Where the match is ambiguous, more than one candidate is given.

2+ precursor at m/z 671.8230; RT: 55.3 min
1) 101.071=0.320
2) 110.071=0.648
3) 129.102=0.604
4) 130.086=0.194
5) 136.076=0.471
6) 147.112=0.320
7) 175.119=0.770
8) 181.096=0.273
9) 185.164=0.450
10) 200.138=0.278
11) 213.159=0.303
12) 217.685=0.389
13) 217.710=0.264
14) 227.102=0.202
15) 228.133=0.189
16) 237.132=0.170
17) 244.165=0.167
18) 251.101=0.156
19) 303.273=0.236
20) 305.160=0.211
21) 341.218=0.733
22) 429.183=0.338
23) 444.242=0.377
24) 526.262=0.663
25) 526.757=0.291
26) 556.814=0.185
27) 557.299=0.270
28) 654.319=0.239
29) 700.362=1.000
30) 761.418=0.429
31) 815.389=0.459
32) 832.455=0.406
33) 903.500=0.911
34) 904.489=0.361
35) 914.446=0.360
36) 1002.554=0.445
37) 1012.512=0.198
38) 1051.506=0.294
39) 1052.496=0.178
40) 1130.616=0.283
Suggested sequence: YQHVDPEEAVR
Confidence: confident, 99%
Chemical formula: C58H87N17O20
Calculated mass: 1341.6313 Da
Backbone bonds with an ion: 5 of 10
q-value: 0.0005
Organism: Homo sapiens
Order not shown by the fragments: Y1-Q2, P6-V10
Peak labels:
1) 101.071=0.320 "imm. Q"
2) 110.071=0.648 "imm. H"
3) 129.102=0.604 "?"
4) 130.086=0.194 "?"
5) 136.076=0.471 "imm. Y"
6) 147.112=0.320 "?"
7) 175.119=0.770 "y1"
8) 181.096=0.273 "?"
9) 185.164=0.450 "?"
10) 200.138=0.278 "?"
11) 213.159=0.303 "?"
12) 217.685=0.389 "?"
13) 217.710=0.264 "?"
14) 227.102=0.202 "?"
15) 228.133=0.189 "?"
16) 237.132=0.170 "?"
17) 244.165=0.167 "?"
18) 251.101=0.156 "?"
19) 303.273=0.236 "?"
20) 305.160=0.211 "?"
21) 341.218=0.733 "?"
22) 429.183=0.338 "b3"
23) 444.242=0.377 "?"
24) 526.262=0.663 "y9 2+"
25) 526.757=0.291 "?"
26) 556.814=0.185 "?"
27) 557.299=0.270 "?"
28) 654.319=0.239 "?"
29) 700.362=1.000 "y6"
30) 761.418=0.429 "?"
31) 815.389=0.459 "y7"
32) 832.455=0.406 "?"
33) 903.500=0.911 "?"
34) 904.489=0.361 "?"
35) 914.446=0.360 "?"
36) 1002.554=0.445 "?"
37) 1012.512=0.198 "?"
38) 1051.506=0.294 "?"
39) 1052.496=0.178 "?"
40) 1130.616=0.283 "?"

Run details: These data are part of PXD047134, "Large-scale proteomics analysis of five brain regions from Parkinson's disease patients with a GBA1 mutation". Sampled organism(s): Homo sapiens. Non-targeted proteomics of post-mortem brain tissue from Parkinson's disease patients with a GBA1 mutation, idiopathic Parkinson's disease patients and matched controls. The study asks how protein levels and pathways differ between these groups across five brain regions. Sample conditions: material: brain tissue; clinical group: control. Digestion was done with trypsin. These are HCD spectra acquired on Q Exactive HF.